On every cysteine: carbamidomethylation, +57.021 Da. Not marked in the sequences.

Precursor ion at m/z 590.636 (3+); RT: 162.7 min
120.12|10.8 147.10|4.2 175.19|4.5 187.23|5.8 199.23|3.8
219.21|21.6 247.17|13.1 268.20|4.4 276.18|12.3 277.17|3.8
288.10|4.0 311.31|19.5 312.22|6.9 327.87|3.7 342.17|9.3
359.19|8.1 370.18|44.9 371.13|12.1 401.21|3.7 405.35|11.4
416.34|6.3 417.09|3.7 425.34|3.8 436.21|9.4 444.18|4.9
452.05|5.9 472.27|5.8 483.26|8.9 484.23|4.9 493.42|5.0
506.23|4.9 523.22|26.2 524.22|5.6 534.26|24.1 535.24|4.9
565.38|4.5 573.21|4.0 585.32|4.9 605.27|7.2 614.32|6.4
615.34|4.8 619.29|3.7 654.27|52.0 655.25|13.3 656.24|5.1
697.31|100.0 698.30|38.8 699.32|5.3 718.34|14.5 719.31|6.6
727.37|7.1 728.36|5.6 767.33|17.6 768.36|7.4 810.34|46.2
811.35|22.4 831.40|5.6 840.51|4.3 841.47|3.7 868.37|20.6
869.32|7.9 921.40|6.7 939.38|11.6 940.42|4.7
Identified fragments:
175.19 → y1
276.18 → y2
436.21 → y3
523.22 → y4
654.27 → y5
767.33 → y6
868.37 → y7
939.38 → y8
247.17 → b2
534.26 → b5
605.27 → b6
718.34 → b7
831.40 → b8
416.34 → b8 2+
921.40 → y8-H2O
401.21 → b4-H2O
120.12 → immonium F
524.22 → y4 13C
535.24 → b5 13C
655.25 → y5 13C
719.31 → b7 13C
768.36 → y6 13C
869.32 → y7 13C
940.42 → y8 13C
Interpretation: VFATDAILATLMSCTR 0.99
Modified residues: only the fixed ones | Monoisotopic mass: 1768.8852 Da | Matched intensity: 38% | Cleavages seen: 12 of 15 | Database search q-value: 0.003 | Source protein: Eukaryotic translation initiation factor 3 subunit D (Eif3d, O70194) | Neutral mass: 1768.886 Da | Peptide ends: one end was not made by the enzyme

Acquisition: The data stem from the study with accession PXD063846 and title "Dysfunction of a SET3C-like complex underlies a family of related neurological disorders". The sample was prepared from Mus musculus. The protease here was trypsin. Tandem mass spectra were obtained by HCD. Low-resolution MS/MS; allow 0.5 m/z on fragment masses.